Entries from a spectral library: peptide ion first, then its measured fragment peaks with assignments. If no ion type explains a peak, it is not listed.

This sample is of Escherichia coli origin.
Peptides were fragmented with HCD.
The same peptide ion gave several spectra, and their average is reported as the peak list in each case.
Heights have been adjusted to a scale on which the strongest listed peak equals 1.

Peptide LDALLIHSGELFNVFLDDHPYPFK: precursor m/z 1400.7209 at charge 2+
[413.240,1.000] = b4, [651.351,0.960] = y5, [391.235,0.885] = y3, [526.324,0.839] = b5, [2024.981,0.778] = y17,
[2162.034,0.743] = y18, [788.409,0.681] = y6, [1938.946,0.644] = y16 isotope, [554.296,0.621] = y4, [1391.735,0.615] = prec-18^2,
[1392.214,0.502] = prec-17^2, [1081.530,0.501] = y18^2, [903.437,0.466] = y7, [776.471,0.458] = b7, [1937.952,0.451] = y16,
[1162.642,0.420] = b11, [1278.618,0.414] = y10, [2013.019,0.409] = b18, [1018.461,0.402] = y8, [2150.098,0.375] = b19,
[1049.558,0.347] = b10, [1638.800,0.314] = y13, [498.329,0.289] = a5, [1522.818,0.288] = b14, [1491.729,0.284] = y12,
[385.245,0.279] = a4, [1309.716,0.269] = b12, [1423.753,0.256] = b13
Estimated probability: 0.99

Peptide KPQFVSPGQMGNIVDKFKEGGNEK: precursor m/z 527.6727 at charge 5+
[687.385,1.000] = b6, [625.824,0.825] = y11^2, [600.353,0.761] = b5, [501.284,0.742] = b4, [767.898,0.610] = y14^2,
[576.289,0.573] = y10^2, [283.141,0.469] = int PGQ, [908.448,0.463] = y8, [833.419,0.452] = y15^2, [633.285,0.432] = y6,
[649.992,0.427] = y18^3, [373.187,0.371] = int PQF, [518.776,0.367] = y9^2, [669.374,0.363] = b6-18, [761.381,0.356] = y7,
[226.119,0.349] = int PQ, [504.241,0.344] = y5, [925.960,0.267] = y17^2, [585.245,0.255] = int PGQMGN, [682.368,0.250] = y12^2,
[1151.572,0.240] = y10, [226.155,0.216] = b2, [186.088,0.209] = int GQ, [354.215,0.175] = b3, [344.196,0.171] = b6^2,
[472.254,0.162] = int PQFV, [759.387,0.152] = y14-17^2, [739.388,0.145] = y13^2, [1250.641,0.145] = y11, [303.113,0.143] = int MGN,
[1036.544,0.139] = y9, [841.459,0.128] = b8, [555.948,0.126] = y15^3, [244.130,0.120] = int DK, [512.268,0.114] = y14^3,
[285.157,0.113] = int GNI, [615.272,0.111] = y6-18, [891.429,0.110] = y8-17, [617.313,0.110] = y11-17^2, [336.205,0.107] = b3-18,
[659.393,0.103] = a6, [187.108,0.094] = int VS, [917.446,0.093] = y17-17^2, [484.257,0.092] = b4-17, [616.819,0.091] = y11-18^2,
[824.906,0.089] = y15-17^2, [888.937,0.087] = y16-17^2, [215.103,0.087] = int VD
Estimated probability: 0.99